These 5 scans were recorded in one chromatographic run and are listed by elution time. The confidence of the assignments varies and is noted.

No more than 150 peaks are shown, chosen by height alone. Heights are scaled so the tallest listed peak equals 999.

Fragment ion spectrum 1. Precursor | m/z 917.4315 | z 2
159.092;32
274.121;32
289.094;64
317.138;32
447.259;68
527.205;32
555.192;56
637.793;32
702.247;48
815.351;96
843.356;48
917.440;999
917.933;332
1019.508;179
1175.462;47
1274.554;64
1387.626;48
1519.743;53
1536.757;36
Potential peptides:
1. HC[+57.0215]QEFLGSSEVINWK | 90%
Chemical formula: C81H120N22O25S
Calculated monoisotopic mass: 1832.8516 Da
Share of listed intensity explained: 29%
Precursor neutral mass: 1832.848 Da
Assigned peaks: 1019.508 -> y9, 1536.757 -> y13, 555.192 -> b4, 815.351 -> b6, 1175.462 -> b10, 1274.554 -> b11, 1387.626 -> b12, 1519.743 -> y13-NH3, 289.094 -> int C[+57.0215]Q, 159.092 -> imm W

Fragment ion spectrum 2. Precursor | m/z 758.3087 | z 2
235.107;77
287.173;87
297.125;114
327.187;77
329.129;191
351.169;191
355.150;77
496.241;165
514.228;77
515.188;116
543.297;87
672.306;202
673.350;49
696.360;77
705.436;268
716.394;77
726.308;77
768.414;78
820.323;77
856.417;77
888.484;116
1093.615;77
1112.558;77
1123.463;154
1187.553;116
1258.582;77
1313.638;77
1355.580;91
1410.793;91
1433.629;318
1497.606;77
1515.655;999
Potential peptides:
1. C[+57.0215]PAGEDWWYM[+15.9949]GK | 90%
Chemical formula: C68H90N16O20S2
Calculated monoisotopic mass: 1514.5959 Da
Share of listed intensity explained: 18%
Precursor neutral mass: 1514.603 Da
Assigned peaks: 351.169 -> y3, 514.228 -> y4, 1355.580 -> y11, 329.129 -> b3, 515.188 -> b5, 287.173 -> y3-CH4SO, 726.308 -> p-CH4SO 2+

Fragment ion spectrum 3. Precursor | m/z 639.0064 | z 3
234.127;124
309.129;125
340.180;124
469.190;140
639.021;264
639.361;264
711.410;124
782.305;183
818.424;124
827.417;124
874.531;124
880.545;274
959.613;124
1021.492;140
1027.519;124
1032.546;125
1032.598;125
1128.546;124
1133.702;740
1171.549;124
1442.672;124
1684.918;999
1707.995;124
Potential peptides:
1. VMGYSEDPRPLLAPELK | 60%
Precursor neutral mass: 1913.997 Da
Assigned peaks: 880.545 -> y8, 1133.702 -> y10, 1684.918 -> y15, 782.305 -> b7

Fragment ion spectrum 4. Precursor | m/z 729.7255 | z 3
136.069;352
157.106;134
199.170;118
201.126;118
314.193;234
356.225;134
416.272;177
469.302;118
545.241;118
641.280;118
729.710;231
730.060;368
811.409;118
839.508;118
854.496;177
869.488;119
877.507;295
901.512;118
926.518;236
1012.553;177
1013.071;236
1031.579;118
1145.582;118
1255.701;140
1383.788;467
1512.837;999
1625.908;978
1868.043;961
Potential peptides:
1. YGVNQLEEMLRPLVEAGLR | 90%
Chemical formula: C96H159N27O29S
Calculated monoisotopic mass: 2186.1518 Da
Share of listed intensity explained: 51%
Precursor neutral mass: 2186.155 Da
Assigned peaks: 854.496 -> y8, 1383.788 -> y12, 1512.837 -> y13, 1625.908 -> y14, 1868.043 -> y16, 1012.553 -> y18 2+, 545.241 -> b5-NH3

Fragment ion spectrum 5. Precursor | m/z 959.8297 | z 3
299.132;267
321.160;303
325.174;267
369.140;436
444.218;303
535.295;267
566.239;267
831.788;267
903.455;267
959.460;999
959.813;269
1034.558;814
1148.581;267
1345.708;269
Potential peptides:
1. QEEPVNIPQLQQQVETLYHSLLDR | 60%
Precursor neutral mass: 2876.467 Da
Assigned peaks: 903.455 -> y7, 1345.708 -> y11, 1034.558 -> y17 2+, 1148.581 -> b10, 369.140 -> b3-H2O, 566.239 -> b5-NH3

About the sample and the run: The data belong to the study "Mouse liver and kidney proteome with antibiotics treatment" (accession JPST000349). Sample origin: Mus musculus. The study asks how dysbiosis (altered gut flora, for example after antibiotic treatment) changes protein levels in mouse liver and kidney, focusing on drug-metabolizing enzymes and transporters relevant to pharmacokinetics. Liver and kidney membrane fractions (crude and plasma membrane), digested and analysed on a TripleTOF 5600 in information-dependent acquisition mode. The sample: material: kidney. Protease used: trypsin. Mass spectrometer used: TripleTOF 5600.